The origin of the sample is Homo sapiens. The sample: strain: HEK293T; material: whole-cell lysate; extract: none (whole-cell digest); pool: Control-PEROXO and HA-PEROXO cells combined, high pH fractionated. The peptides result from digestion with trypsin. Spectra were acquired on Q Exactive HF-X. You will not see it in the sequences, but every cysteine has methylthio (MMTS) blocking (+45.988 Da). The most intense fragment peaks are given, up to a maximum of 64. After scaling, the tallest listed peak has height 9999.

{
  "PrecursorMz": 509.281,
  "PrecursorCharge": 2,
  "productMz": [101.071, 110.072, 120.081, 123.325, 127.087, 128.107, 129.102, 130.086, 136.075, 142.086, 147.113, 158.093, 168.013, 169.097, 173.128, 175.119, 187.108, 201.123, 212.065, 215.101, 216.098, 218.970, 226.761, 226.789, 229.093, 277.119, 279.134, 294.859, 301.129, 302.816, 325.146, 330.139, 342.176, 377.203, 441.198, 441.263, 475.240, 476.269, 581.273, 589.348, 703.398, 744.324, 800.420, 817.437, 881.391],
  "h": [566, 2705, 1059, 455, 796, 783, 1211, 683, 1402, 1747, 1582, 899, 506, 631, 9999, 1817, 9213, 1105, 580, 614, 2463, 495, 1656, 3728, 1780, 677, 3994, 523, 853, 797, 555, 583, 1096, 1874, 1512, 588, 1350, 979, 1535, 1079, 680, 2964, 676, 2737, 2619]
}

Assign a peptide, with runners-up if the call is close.
SINNLVTEK, probability 99%

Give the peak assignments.
129.102: y1-H2O; 130.086: y1-NH3; 147.113: y1; 173.128: a2; 201.123: b2; 342.176: INN internal; 377.203: y3; 476.269: y4; 589.348: y5; 703.398: y6; 800.420: y7-NH3; 817.437: y7

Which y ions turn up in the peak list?
y1, y3, y4, y5, y6 and y7.

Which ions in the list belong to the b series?
b2.

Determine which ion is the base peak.
m/z 173.128 is a2: the first 2 residues (SI), charge 1+, minus CO.

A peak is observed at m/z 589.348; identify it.
The m/z 589.348 peak is y5, meaning the last 5 residues (LVTEK), charge 1+.